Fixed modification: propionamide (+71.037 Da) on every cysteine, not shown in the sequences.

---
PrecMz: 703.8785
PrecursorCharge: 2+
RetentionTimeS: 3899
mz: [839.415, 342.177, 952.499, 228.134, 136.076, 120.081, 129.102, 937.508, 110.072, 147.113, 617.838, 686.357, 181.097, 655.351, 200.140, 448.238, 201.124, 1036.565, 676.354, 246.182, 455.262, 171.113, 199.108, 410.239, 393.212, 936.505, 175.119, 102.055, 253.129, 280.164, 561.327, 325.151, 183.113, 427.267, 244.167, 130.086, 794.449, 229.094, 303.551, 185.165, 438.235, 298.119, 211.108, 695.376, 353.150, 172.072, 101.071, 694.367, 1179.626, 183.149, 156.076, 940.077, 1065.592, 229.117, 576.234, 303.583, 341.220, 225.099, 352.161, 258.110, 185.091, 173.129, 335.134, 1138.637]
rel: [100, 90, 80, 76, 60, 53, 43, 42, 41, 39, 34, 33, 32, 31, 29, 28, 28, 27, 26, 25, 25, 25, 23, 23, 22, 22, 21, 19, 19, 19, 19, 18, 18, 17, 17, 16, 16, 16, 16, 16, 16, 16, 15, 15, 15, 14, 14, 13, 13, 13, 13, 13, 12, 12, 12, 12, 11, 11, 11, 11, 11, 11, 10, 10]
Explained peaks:
839.42,y7
342.18,b3
952.50,y8
228.13,b2
136.08,imm Y
129.10,y1-H2O
147.11,y1
200.14,a2
448.24,y4
201.12,internal-IS
676.35,y6
246.18,y2
455.26,b4
561.33,y5
325.15,b3-NH3
183.11,internal-IS-H2O
427.27,a4
130.09,y1-NH3
229.09,internal-NN
438.24,b4-NH3
211.11,b2-NH3
1179.63,y10
1065.59,y9
229.12,internal-DI
341.22,internal-NLI
173.13,internal-IS-CO
Possible identities:
#1 LNNLIYDISDVK [near certain]
Precursor mass error: -2.0 ppm
Intensity explained: 52%
Backbone bonds with an ion: 9 of 11
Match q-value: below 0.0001
Source protein: Elongator complex protein 4 (ELP4, Q2TBH6)
Location: 355-366
Species: Bos taurus
Observed mass: 1405.742 Da
Residues whose order the peaks leave open: L1-N2, S9-D10

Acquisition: This one is from Bos taurus. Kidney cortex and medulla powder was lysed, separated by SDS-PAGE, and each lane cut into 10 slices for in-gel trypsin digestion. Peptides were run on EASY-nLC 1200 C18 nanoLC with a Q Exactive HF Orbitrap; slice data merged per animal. enzyme=trypsin. Instrument of acquisition: Q Exactive HF.